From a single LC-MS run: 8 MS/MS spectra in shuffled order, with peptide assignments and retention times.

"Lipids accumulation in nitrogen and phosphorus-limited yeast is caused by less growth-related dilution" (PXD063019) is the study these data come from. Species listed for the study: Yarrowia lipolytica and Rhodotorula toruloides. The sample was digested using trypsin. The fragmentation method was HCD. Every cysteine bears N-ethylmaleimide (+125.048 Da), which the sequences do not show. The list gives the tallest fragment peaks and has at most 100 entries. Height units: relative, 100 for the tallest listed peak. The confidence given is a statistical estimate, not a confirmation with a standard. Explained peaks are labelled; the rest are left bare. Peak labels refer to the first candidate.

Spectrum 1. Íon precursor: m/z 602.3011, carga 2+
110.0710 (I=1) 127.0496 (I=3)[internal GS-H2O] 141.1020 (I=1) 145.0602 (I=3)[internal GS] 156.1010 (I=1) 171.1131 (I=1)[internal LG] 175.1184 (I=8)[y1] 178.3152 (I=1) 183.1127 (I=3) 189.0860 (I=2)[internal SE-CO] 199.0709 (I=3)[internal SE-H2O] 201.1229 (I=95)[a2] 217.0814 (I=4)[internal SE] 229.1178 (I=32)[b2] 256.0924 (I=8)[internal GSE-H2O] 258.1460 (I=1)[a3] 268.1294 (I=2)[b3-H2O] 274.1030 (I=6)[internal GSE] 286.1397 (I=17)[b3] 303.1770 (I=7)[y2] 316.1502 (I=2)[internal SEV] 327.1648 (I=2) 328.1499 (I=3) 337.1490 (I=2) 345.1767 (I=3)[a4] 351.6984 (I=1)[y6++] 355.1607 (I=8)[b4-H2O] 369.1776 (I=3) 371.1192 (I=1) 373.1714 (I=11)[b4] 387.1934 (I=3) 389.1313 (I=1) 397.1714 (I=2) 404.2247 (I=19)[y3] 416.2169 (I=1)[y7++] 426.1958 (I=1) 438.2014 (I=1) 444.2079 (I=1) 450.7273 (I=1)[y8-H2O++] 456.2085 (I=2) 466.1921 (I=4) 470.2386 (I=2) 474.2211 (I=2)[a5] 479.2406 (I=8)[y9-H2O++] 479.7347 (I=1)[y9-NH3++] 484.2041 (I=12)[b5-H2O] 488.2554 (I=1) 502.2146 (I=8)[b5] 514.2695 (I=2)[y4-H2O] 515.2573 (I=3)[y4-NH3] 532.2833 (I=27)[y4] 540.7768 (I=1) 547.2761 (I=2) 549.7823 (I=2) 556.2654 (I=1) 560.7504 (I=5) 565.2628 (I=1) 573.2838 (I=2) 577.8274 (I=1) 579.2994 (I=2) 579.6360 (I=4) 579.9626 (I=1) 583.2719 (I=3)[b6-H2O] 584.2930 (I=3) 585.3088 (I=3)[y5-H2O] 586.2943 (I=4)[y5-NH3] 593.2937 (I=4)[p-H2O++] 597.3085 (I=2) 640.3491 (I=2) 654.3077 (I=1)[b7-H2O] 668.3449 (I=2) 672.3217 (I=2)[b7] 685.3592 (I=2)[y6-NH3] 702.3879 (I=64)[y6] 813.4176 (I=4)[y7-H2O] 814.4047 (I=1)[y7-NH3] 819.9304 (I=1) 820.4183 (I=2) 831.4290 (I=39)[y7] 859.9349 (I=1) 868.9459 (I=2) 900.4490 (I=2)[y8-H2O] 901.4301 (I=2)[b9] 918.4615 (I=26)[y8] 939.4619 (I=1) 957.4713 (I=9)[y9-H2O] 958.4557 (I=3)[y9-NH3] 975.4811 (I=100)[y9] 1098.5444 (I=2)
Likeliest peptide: DLGSEVAQTQR 99%
Retention time: 34.1 min

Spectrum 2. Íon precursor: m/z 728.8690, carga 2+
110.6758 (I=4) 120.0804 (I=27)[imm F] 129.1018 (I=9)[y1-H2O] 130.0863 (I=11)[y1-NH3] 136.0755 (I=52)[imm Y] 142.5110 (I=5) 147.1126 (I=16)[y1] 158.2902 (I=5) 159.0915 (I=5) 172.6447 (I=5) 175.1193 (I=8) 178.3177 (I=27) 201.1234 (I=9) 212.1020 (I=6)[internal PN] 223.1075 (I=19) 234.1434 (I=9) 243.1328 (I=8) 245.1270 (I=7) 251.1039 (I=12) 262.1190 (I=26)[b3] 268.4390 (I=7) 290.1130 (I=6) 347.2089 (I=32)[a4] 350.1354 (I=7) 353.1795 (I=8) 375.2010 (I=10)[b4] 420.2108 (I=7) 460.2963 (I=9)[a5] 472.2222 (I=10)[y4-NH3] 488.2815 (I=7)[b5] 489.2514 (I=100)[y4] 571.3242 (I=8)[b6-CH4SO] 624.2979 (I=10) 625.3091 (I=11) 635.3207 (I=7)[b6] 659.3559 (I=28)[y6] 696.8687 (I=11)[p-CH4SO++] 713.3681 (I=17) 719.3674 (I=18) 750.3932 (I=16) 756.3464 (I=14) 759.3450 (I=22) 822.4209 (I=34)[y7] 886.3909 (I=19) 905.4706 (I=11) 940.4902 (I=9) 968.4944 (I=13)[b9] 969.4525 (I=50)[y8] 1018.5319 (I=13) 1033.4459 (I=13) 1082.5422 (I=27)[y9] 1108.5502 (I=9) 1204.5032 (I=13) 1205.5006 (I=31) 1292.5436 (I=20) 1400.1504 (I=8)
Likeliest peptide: FGGLLM[Oxidation]YGIPNMK 99%
Retention time: 77.4 min

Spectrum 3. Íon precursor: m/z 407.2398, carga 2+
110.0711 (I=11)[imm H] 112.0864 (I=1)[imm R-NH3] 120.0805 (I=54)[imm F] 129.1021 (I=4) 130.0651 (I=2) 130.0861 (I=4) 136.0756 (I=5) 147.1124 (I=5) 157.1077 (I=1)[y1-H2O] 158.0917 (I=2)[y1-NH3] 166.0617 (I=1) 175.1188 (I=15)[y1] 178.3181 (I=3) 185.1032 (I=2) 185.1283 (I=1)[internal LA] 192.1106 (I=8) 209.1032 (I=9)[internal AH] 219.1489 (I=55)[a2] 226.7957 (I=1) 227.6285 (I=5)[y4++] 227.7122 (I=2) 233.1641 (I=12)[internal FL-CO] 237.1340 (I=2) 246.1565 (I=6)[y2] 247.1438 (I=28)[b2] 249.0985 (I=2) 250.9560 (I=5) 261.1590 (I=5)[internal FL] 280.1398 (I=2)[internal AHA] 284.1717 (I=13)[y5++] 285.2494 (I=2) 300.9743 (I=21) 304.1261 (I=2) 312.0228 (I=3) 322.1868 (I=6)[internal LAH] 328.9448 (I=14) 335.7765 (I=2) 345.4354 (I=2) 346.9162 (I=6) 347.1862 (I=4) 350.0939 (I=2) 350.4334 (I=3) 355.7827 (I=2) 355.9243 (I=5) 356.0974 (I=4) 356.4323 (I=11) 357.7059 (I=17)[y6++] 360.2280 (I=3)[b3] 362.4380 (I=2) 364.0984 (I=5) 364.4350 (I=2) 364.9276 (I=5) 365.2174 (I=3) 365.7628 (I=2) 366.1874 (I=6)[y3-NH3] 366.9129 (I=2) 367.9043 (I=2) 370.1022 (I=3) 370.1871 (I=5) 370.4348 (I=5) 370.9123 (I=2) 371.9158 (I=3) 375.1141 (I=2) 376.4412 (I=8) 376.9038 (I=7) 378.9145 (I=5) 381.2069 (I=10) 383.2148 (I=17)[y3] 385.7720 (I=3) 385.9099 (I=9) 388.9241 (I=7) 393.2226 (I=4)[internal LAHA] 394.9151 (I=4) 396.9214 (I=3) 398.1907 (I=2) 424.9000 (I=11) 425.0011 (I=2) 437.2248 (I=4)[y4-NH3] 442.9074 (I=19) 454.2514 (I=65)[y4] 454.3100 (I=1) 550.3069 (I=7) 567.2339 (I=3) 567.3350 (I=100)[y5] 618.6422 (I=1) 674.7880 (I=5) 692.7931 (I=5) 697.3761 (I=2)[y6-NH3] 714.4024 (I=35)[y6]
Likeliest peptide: VFLAHAR 99%
Retention time: 24.2 min

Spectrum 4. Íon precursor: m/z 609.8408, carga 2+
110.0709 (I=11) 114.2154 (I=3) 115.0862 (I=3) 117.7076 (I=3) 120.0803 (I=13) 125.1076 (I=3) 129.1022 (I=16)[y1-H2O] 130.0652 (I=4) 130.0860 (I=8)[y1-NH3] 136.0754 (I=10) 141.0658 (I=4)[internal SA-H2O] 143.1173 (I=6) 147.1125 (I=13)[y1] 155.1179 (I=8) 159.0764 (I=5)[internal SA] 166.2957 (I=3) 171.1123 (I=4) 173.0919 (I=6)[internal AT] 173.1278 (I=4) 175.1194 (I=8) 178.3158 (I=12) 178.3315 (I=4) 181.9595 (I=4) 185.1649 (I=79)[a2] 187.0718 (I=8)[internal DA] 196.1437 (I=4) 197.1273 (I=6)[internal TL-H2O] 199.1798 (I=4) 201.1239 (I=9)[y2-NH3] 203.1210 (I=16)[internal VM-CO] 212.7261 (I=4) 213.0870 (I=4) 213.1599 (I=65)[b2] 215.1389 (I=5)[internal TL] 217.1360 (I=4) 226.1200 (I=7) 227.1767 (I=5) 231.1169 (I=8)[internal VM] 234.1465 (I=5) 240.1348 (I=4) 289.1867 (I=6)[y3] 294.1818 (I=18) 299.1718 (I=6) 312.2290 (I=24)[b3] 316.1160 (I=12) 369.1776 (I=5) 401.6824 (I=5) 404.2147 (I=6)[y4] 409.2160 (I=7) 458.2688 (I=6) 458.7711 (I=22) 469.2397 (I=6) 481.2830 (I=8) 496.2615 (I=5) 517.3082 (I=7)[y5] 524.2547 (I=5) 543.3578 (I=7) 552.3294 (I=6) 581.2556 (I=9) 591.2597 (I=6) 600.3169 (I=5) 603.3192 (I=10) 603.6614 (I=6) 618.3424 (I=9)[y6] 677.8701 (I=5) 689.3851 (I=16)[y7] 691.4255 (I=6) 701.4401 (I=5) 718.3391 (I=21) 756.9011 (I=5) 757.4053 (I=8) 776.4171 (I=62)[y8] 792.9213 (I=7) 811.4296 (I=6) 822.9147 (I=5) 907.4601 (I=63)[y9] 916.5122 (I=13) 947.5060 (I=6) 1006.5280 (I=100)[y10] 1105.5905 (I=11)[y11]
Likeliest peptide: IVVMSATLDAAK 99%
Retention time: 56.0 min

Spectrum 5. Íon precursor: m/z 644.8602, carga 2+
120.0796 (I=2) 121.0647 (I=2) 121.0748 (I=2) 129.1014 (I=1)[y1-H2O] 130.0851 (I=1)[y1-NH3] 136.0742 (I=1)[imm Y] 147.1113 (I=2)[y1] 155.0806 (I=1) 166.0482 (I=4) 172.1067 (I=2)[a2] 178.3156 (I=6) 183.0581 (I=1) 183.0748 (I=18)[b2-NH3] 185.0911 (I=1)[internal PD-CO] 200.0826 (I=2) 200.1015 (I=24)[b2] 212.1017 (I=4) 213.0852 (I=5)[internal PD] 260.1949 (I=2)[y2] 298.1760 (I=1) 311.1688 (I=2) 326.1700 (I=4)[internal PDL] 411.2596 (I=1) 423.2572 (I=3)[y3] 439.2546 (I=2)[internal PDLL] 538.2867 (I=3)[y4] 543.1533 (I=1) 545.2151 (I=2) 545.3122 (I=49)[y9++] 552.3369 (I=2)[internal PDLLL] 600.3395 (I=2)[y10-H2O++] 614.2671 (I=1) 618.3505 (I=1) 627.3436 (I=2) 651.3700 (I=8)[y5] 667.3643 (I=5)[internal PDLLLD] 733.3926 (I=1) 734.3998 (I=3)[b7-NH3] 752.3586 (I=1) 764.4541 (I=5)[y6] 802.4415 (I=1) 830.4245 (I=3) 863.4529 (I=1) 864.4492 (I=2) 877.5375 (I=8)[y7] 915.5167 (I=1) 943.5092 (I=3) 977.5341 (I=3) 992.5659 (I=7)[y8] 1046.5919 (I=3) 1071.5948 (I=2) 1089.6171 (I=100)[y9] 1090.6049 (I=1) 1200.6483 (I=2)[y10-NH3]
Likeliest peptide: AQPDLLLDYLK 99%
Retention time: 82.3 min

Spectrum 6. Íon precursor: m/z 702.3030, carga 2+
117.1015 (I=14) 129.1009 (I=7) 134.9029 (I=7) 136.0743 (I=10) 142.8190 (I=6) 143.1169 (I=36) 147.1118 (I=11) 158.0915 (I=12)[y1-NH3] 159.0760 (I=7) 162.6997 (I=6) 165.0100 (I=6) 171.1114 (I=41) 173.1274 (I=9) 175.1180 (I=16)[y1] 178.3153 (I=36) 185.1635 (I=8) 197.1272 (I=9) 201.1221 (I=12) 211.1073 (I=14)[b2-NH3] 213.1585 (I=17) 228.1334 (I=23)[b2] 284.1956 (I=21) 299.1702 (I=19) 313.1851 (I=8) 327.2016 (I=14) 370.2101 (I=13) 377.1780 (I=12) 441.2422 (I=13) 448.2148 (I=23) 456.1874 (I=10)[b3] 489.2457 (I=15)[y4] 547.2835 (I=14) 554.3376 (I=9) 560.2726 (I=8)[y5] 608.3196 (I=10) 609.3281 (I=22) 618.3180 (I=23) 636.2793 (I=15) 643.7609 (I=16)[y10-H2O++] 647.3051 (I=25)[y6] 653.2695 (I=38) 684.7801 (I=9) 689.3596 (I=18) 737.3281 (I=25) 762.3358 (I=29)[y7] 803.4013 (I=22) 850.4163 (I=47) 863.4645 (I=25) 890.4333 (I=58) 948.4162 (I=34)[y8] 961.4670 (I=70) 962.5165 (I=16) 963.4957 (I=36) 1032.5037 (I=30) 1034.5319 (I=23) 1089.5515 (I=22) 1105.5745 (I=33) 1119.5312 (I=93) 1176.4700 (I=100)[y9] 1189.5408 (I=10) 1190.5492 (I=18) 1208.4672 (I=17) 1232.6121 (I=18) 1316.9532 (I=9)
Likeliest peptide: VQCWDSAGQER 99%
Retention time: 42.3 min

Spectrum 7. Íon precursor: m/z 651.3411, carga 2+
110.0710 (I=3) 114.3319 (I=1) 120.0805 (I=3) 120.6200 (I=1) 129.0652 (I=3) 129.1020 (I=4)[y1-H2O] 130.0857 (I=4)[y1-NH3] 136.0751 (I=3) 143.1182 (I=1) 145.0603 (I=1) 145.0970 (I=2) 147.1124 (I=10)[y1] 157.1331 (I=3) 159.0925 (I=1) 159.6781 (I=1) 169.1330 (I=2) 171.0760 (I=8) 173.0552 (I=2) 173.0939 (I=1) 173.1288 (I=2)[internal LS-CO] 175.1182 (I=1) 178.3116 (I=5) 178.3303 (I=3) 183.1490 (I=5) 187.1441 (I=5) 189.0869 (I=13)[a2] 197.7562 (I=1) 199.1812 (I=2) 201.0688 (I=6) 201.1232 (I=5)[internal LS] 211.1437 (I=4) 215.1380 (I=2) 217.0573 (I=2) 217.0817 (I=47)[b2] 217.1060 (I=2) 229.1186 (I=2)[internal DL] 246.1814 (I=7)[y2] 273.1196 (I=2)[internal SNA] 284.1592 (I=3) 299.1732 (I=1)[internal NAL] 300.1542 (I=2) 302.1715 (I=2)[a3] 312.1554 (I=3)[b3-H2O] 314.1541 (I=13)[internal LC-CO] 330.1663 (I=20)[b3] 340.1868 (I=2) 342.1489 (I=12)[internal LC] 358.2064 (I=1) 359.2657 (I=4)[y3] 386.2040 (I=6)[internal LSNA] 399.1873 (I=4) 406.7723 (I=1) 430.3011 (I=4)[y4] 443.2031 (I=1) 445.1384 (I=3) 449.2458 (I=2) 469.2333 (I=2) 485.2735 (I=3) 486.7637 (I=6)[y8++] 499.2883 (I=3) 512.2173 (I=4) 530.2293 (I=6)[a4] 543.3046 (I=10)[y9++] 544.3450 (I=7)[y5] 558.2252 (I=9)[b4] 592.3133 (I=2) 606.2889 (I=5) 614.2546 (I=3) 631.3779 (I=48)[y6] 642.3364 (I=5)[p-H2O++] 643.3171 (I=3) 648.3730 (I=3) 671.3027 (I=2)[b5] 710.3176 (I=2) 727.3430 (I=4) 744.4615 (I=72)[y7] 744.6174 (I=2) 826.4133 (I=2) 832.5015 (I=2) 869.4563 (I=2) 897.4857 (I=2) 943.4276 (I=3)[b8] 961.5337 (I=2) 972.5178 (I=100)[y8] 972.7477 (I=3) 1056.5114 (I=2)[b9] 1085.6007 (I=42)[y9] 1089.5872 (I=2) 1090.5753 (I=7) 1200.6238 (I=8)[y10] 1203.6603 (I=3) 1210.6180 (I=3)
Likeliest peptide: TDLCLSNALVK 99%
Retention time: 71.7 min

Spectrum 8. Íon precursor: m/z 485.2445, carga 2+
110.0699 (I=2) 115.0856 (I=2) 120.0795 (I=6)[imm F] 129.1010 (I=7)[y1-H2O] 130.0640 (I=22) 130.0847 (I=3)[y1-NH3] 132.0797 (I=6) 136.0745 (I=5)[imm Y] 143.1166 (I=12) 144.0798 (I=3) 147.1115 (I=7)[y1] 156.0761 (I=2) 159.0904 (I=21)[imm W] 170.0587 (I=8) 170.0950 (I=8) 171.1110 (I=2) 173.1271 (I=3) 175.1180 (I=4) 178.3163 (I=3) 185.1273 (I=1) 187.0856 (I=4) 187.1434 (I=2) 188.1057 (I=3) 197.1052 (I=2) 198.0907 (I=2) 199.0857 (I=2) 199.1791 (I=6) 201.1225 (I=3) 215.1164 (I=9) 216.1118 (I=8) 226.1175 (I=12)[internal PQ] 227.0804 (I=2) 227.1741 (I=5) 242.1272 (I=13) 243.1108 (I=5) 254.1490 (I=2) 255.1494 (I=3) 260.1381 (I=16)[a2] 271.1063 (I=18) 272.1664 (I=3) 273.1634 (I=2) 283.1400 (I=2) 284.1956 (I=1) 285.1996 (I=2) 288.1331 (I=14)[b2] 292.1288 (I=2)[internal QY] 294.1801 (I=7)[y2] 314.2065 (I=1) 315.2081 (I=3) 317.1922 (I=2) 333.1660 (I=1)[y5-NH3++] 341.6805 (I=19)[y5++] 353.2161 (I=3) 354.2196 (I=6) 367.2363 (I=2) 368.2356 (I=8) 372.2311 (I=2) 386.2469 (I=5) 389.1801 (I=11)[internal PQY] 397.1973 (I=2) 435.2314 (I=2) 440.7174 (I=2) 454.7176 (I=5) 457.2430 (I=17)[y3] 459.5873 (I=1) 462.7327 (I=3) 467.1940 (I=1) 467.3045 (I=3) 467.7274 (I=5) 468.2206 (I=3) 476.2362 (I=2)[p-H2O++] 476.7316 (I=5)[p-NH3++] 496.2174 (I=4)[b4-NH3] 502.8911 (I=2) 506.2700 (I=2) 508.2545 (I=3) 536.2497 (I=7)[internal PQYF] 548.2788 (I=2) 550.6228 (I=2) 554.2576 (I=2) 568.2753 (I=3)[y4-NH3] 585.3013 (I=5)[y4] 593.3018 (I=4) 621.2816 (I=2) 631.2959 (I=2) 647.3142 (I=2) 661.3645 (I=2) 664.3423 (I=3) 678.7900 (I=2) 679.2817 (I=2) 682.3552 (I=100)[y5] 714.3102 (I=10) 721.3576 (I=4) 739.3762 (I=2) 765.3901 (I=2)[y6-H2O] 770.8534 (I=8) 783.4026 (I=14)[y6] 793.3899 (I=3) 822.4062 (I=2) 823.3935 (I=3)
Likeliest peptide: WTPQYFK 99%
Retention time: 48.6 min